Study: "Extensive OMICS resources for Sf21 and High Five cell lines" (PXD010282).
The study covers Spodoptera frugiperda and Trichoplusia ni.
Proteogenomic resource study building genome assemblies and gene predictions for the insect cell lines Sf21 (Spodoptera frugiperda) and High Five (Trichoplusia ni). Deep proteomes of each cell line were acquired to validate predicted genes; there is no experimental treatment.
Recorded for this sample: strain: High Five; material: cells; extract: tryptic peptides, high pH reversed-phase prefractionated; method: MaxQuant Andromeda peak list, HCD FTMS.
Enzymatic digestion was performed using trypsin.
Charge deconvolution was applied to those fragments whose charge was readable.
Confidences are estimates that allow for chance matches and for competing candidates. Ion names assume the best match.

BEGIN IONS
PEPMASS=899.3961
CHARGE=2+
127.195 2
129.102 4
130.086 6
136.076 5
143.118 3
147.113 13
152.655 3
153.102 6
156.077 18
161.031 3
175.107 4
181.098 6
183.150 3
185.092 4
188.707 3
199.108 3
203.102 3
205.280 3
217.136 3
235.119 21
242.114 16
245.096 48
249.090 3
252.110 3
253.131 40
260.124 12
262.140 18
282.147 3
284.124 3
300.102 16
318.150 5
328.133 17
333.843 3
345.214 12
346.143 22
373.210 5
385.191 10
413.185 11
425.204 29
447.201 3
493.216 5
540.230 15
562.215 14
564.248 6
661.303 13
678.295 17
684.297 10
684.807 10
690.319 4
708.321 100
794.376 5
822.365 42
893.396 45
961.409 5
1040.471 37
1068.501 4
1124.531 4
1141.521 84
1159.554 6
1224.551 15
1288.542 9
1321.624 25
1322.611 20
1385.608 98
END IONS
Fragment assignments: 129.102 is y1-H2O, 130.086 is y1-NH3, 136.076 is imm. Y, 147.113 is y1, 245.096 is int(PM(ox)), 249.090 is int(M(ox)T), 262.140 is y2, 284.124 is int(PAD), 300.102 is b3, 328.133 is int(PM(ox)T-H2O), 346.143 is int(PM(ox)T), 385.191 is a4, 413.185 is b4, 425.204 is y3, 447.201 is y8(2+), 493.216 is b5-NH3, 540.230 is y4, 562.215 is int(PADYD), 564.248 is int(PM(ox)TFA), 678.295 is int(PM(ox)TFAN), 684.297 is y12-H2O(2+), 708.321 is y6, 822.365 is y7, 893.396 is y8, 1040.471 is y9, 1141.521 is y10, 1224.551 is y11-CH4SO, 1288.542 is y11, 1385.608 is y12
Proposed sequence: (pyro)-QGMLPM(ox)TFANPADYDK, almost certain, 99%
Mods: cyclisation to pyroglutamate on the N-terminus and oxidation on M6; Elemental formula: C79H116N18O26S2; Matched intensity: 71%; Bond coverage: 12 of 15; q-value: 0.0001; Source protein: Aconitate hydratase, mitochondrial (LOC113494725, A0A7E5VL02); Species: Trichoplusia ni; Measured neutral mass: 1796.778 Da